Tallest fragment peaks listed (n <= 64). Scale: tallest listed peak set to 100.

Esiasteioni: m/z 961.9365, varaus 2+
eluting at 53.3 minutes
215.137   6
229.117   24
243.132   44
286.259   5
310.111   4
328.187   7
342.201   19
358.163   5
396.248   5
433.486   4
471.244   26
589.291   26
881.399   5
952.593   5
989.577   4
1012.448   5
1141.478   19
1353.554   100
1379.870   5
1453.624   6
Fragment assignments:
| m/z | ion |
|---|---|
| 215.137 | a2 |
| 229.117 | int(EV) |
| 243.132 | b2 |
| 328.187 | int(VEV) |
| 342.201 | b3 |
| 358.163 | int(EVE) |
| 471.244 | b4 |
| 589.291 | y4 |
| 881.399 | y6 |
| 1141.478 | y8 |
| 1353.554 | y10 |
Leading candidate: LEVEVPDEMYEPWMR, 99%
Explained intensity: 87%; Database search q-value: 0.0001; Source protein: Uncharacterized protein (TGGT1_211030, A0A125YG58); Position in protein: 156-170; Observed mass: 1921.858 Da

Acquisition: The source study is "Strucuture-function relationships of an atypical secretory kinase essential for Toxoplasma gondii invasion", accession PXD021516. The sample was obtained from Toxoplasma gondii GT1. Cleaved with trypsin. The instrument in this experiment was Q Exactive Plus.